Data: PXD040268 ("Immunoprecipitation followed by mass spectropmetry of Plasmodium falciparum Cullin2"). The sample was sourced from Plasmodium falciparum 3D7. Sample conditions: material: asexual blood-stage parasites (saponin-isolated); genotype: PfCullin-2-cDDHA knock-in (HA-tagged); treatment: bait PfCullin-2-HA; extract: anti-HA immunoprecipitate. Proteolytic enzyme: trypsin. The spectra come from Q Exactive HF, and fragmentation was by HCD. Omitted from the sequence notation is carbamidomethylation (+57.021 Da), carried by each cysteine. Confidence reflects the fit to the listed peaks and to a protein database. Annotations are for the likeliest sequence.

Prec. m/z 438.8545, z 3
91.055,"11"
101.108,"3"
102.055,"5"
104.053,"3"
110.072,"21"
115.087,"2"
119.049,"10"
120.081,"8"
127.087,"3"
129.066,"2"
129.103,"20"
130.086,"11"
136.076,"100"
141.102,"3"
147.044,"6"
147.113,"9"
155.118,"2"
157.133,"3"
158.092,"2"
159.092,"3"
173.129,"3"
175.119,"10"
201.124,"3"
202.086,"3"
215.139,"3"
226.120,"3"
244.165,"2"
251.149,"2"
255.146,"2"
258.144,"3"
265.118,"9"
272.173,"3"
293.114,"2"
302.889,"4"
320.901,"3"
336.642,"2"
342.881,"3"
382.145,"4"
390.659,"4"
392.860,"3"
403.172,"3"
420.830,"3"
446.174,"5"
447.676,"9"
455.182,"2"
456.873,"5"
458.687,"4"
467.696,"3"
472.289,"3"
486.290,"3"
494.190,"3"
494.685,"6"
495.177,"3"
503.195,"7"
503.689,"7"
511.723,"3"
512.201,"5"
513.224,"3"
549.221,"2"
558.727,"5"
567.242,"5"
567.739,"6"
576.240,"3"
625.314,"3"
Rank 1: not identified
Measured neutral mass: 1313.542 Da